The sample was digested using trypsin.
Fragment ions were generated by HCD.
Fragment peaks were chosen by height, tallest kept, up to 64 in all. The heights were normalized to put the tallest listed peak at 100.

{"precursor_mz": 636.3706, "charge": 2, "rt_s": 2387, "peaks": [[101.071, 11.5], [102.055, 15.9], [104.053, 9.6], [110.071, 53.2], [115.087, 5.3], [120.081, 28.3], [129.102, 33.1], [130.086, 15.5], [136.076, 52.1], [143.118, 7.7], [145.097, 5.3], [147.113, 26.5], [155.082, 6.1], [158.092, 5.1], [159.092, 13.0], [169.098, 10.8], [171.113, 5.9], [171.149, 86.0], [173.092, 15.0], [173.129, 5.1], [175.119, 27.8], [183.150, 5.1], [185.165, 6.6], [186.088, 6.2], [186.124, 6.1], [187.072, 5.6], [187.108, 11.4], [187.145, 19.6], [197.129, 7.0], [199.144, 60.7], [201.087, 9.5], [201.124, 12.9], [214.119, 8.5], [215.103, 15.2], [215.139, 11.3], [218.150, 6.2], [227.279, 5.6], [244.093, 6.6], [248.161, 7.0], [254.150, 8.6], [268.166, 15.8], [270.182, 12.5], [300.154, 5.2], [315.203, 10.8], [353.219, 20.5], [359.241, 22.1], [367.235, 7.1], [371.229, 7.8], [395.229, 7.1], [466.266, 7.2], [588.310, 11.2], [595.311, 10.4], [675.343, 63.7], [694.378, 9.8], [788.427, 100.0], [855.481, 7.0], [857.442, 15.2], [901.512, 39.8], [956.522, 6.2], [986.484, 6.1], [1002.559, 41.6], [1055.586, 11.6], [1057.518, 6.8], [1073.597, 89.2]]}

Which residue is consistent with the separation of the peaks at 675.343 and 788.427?
The gap amounts to 113.084; the matching residue is leucine or isoleucine (L/I) at residue mass 113.084.

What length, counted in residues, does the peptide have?
Its length is 12 residues.

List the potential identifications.
VVATILSNDALR
Reliability: 99%

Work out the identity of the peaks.
175.119 y1, 359.241 y3, 588.310 y5, 675.343 y6, 788.427 y7, 901.512 y8, 1002.559 y9, 1073.597 y10, 199.144 b2, 270.182 b3, 371.229 b4, 158.092 y1-17, 1055.586 y10-18, 353.219 b4-18, 171.149 a2, 143.118 VA-28 internal, 145.097 AT-28 internal, 155.082 AT-18 internal, 171.113 VA internal, 173.092 AT internal, 173.129 LS-28 internal, 187.072 DA internal, 187.145 TI-28 internal, 197.129 TI-18 internal, 201.124 LS internal, 215.139 TI internal, 300.154 DAL internal

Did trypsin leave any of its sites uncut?
Missed sites: 0.

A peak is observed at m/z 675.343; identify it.
Assignment for m/z 675.343: y6, i.e. the last 6 residues (SNDALR), charge 1+.

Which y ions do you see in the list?
y1, y3, y5, y6, y7, y8, y9 and y10.